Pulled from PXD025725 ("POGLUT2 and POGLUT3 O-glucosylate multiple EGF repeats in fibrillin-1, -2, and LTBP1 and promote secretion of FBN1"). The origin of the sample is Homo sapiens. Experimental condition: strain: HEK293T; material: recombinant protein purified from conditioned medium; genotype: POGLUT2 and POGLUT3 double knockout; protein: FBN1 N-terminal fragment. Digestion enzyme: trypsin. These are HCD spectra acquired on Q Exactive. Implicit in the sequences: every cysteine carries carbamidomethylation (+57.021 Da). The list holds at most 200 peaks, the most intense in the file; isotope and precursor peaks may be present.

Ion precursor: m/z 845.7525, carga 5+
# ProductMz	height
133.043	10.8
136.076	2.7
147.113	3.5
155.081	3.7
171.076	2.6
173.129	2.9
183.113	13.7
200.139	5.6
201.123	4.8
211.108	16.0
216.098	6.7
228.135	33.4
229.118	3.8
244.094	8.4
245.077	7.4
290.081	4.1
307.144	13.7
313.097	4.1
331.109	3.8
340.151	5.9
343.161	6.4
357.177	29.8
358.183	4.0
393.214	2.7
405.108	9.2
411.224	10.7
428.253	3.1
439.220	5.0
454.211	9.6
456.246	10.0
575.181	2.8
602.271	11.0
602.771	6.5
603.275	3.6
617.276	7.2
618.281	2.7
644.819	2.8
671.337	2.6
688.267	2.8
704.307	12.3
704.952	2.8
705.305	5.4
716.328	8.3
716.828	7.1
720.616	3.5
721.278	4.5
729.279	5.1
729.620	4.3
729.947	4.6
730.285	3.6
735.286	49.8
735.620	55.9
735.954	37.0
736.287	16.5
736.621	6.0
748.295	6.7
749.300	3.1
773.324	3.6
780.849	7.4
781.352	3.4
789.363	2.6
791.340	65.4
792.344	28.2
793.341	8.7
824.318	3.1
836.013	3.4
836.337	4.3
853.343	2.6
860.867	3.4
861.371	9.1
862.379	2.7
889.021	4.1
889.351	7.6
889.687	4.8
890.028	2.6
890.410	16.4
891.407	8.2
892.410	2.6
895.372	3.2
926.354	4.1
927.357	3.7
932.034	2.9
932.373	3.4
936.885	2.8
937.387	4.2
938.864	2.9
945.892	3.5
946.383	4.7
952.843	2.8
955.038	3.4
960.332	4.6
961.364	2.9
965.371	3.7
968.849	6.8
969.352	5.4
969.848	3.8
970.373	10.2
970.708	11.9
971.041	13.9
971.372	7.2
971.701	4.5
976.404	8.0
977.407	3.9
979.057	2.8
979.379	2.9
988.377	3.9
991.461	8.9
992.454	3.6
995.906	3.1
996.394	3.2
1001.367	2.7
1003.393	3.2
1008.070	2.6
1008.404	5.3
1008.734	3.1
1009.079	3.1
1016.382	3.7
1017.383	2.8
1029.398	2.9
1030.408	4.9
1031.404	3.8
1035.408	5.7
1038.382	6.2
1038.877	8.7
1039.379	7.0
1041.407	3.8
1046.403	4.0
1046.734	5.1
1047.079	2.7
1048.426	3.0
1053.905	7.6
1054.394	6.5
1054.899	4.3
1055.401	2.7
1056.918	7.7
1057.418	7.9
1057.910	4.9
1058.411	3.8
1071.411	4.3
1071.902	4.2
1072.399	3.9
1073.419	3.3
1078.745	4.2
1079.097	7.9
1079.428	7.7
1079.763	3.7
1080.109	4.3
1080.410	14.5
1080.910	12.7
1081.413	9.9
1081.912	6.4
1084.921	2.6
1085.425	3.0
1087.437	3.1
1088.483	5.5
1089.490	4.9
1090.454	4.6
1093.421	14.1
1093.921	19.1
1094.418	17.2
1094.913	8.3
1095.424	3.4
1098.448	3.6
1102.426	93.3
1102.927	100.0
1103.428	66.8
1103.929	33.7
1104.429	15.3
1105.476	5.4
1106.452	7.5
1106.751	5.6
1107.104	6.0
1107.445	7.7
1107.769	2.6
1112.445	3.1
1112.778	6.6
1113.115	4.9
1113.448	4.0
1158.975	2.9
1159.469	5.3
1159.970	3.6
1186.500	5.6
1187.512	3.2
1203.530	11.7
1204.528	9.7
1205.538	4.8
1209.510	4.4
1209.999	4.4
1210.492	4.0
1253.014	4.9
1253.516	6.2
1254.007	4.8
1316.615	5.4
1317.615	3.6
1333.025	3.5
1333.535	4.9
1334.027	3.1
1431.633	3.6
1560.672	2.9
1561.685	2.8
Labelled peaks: 147.11 [y1 +K] | 307.14 [y2 +C] | 454.21 [y3 +F] | 617.28 [y4 +Y] | 704.31 [y5 +S] | 791.34 [y6 +S] | 890.41 [y7 +V] | 991.46 [y8 +T] | 824.32 [y14^2] | 968.85 [y16^2 +CE] | 1053.91 [y18^2 +GI] | 1102.43 [y19^2 +P] | 1158.98 [y20^2 +I] | 1209.51 [y21^2 +T] | 1253.01 [y22^2 +S] | 1333.03 [y23^2 +C] | 228.14 [b2 +LN] | 357.18 [b3 +E] | 456.25 [b4 +V] | 671.34 [b6 +SQ] | 1203.53 [b10] | 602.27 [b10^2] | 1316.62 [b11 +I] | 1431.63 [b12 +D] | 716.33 [b12^2] | 1560.67 [b13 +E] | 780.85 [b13^2] | 860.87 [b14^2 +C] | 1088.48 [b19^2] | 773.32 [y6-H2O] | 960.33 [y16-NH3^2] | 1016.38 [y17-H2O^2] | 1093.42 [y19-H2O^2] | 211.11 [b2-NH3] | 340.15 [b3-NH3] | 439.22 [b4-NH3] | 1186.50 [b10-NH3] | 895.37 [b15-H2O^2] | 945.89 [b16-H2O^2] | 946.38 [b16-NH3^2] | 200.14 [a2] | 428.25 [a4] | 155.08 [int. PG] | 173.13 [int. TV-CO] | 183.11 [int. TV-H2O] | 201.12 [int. TV] | 216.10 [int. SQ] | 229.12 [int. EV] | 244.09 [int. NE] | 245.08 [int. ED] | 290.08 [int. CE] | 343.16 [int. NEV] | 405.11 [int. CED] | 133.04 [immonium C(cam)] | 136.08 [immonium Y] | 358.18 [b3 13C] | 602.77 [b10^2 13C] | 603.28 [b10^2 13C2] | 618.28 [y4 13C] | 705.31 [y5 13C] | 716.83 [b12^2 13C] | 781.35 [b13^2 13C] | 792.34 [y6 13C] | 793.34 [y6 13C2] | 891.41 [y7 13C] | 892.41 [y7 13C2] | 969.35 [y16^2 13C] | 969.85 [y16^2 13C2] | 1093.92 [y19-H2O^2 13C] | 1094.42 [y19-H2O^2 13C2] | 1094.91 [y19-H2O^2 13C3] | 1102.93 [y19^2 13C] | 1103.43 [y19^2 13C2] | 1103.93 [y19^2 13C3] | 1159.47 [y20^2 13C] | 1159.97 [y20^2 13C2] | 1187.51 [b10-NH3 13C] | 1204.53 [b10 13C] | 1205.54 [b10 13C2] | 1253.52 [y22^2 13C] | 1317.62 [b11 13C] | 1333.54 [y23^2 13C] | 1334.03 [y23^2 13C2] | 1561.69 [b13 13C]
Peptide matches:
#1 LNEVSQKCEDIDECSTIPGICEGGECTNTVSSYFCK with a potassium ion in place of a proton (+37.956 Da); the site is not settled, 90%
Protein: Fibrillin-1 (FBN1, P35555) | Protein positions: 279-314 | Measured neutral mass: 4223.726 Da